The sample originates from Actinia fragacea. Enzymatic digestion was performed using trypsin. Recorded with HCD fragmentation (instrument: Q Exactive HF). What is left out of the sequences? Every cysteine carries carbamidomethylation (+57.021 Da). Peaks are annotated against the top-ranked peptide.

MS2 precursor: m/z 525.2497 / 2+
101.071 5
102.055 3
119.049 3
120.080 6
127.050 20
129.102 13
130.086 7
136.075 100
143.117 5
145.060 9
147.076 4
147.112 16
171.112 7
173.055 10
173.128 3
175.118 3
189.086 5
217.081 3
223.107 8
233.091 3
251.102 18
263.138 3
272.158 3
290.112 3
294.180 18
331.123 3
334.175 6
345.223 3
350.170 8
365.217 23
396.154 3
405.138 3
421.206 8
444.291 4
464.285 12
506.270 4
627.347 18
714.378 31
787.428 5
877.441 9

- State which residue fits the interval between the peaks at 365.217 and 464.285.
  A gap of 99.068 fits valine (V), residue mass 99.068.

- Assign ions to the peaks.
  120.080 -> imm(F) | 129.102 -> y1-H2O | 130.086 -> y1-NH3 | 136.075 -> imm(Y) | 143.117 -> VA-CO internal | 145.060 -> a2 | 147.112 -> y1 | 171.112 -> VA internal | 173.055 -> b2 | 223.107 -> YS-CO internal | 233.091 -> YS-H2O internal | 251.102 -> YS internal | 263.138 -> YV internal | 294.180 -> y2 | 334.175 -> YVA internal | 350.170 -> SYV internal | 365.217 -> y3 | 405.138 -> b4-H2O | 421.206 -> SYVA internal | 464.285 -> y4 | 627.347 -> y5 | 714.378 -> y6 | 877.441 -> y7

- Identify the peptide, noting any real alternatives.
  1. GDYSYVAFK: 0.99

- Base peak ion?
  The peak at m/z 136.075 is assigned to imm(Y), which represents the immonium ion of tyrosine.

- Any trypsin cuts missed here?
  None present.

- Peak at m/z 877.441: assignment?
  What appears at m/z 877.441 is y7, namely the last 7 residues (YSYVAFK), charge 1+.